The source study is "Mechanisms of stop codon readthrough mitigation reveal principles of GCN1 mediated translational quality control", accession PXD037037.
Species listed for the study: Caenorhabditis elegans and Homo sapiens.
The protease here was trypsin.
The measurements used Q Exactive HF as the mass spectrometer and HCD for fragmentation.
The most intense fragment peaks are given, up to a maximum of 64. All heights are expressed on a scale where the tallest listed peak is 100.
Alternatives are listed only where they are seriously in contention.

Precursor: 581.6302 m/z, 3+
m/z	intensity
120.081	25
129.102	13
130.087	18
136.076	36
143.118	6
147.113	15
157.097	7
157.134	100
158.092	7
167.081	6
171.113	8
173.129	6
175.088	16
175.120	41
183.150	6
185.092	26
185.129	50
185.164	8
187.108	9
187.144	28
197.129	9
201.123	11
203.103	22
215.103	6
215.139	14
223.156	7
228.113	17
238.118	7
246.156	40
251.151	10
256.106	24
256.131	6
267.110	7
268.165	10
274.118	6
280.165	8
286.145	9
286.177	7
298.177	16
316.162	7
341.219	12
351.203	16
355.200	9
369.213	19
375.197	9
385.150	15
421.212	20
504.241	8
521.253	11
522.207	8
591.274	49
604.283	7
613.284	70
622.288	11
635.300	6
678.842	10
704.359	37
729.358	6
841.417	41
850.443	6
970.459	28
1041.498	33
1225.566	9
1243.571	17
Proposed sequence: ALTTIW(+15.99)AEHLSEEAR
Estimated confidence: high, 90%
Mods: oxidation on W6
Precursor error: +3.0 ppm
Intensity explained: 68%
Bonds covered: 12 of 14
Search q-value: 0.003
Protein match: Large ribosomal subunit protein uL3 (rpl-3, P50880)
Neutral mass: 1741.869 Da
Stretches of unproven order: A1-L2, T4-I5
Annotated peaks:
120.081	25	n/a
129.102	13	n/a
130.087	18	n/a
136.076	36	n/a
143.118	6	n/a
147.113	15	n/a
157.097	7	n/a
157.134	100	a2
158.092	7	y1-NH3
167.081	6	n/a
171.113	8	n/a
173.129	6	int LS-CO
175.088	16	n/a
175.120	41	y1
183.150	6	n/a
185.092	26	int TT-H2O
185.129	50	b2
185.164	8	n/a
187.108	9	n/a
187.144	28	int LT-CO
197.129	9	int LT-H2O
201.123	11	int LS
203.103	22	int TT
215.103	6	n/a
215.139	14	int LT
223.156	7	int HL-CO
228.113	17	n/a
238.118	7	n/a
246.156	40	y2
251.151	10	int HL
256.106	24	n/a
256.131	6	n/a
267.110	7	int EH
268.165	10	b3-H2O
274.118	6	int W(+15.99)A
280.165	8	n/a
286.145	9	n/a
286.177	7	b3
298.177	16	n/a
316.162	7	n/a
341.219	12	n/a
351.203	16	n/a
355.200	9	n/a
369.213	19	b4-H2O
375.197	9	y3
385.150	15	n/a
421.212	20	y7²⁺
504.241	8	y4
521.253	11	y9²⁺
522.207	8	n/a
591.274	49	y5
604.283	7	n/a
613.284	70	y10-H2O²⁺
622.288	11	y10²⁺
635.300	6	n/a
678.842	10	n/a
704.359	37	y6
729.358	6	y12²⁺
841.417	41	y7
850.443	6	n/a
970.459	28	y8
1041.498	33	y9
1225.566	9	y10-H2O
1243.571	17	y10